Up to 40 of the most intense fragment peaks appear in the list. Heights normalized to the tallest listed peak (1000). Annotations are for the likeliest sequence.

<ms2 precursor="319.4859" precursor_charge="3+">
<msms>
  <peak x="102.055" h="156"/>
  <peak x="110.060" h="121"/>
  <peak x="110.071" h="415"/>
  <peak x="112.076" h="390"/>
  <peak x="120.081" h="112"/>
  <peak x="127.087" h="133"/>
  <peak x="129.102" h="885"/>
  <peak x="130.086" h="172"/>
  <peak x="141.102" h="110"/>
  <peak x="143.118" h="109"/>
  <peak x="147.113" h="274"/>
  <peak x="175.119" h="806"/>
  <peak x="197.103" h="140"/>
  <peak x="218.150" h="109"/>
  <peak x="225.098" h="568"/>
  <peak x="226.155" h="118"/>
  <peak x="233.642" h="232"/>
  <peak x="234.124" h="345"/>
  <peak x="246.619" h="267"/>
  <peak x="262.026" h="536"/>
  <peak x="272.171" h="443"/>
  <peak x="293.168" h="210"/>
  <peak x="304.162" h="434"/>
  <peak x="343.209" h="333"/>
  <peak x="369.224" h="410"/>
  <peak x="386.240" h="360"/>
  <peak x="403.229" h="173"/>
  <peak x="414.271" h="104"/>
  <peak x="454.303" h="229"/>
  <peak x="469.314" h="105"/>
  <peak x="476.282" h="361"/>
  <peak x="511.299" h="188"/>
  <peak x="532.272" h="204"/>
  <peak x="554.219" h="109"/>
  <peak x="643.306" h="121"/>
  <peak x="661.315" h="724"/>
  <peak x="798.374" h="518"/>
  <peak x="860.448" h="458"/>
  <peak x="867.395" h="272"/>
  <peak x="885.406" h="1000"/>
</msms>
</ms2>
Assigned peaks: 175.119 is y1; 304.162 is y2; 403.229 is y3; 532.272 is y4; 661.315 is y5; 798.374 is y6; 885.406 is y7; 554.219 is b5; 643.306 is y5-H2O; 867.395 is y7-H2O; 102.055 is imm E; 110.071 is imm H
Leading candidate: ASHEEVER
Probability: 99%
PTMs: none | Chemical formula: C38H61N13O16 | Calculated monoisotopic mass: 955.4359 Da | Error: -0.1 ppm | Matched intensity: 39% | Backbone bonds with an ion: 7 of 7 | Precursor neutral mass: 955.436 Da

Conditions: Sample species: Nicotiana benthamiana. The sample: material: leaf nuclear fractions and isolated Cajal bodies; extract: fluorescence-activated sorted nuclei and particles, crosslink reversed; method: label-free, Orbitrap Exploris 480, top20 HCD; pooled peak list. Digestion: trypsin. Fragments with a clear isotope pattern were recalculated as singly charged ions.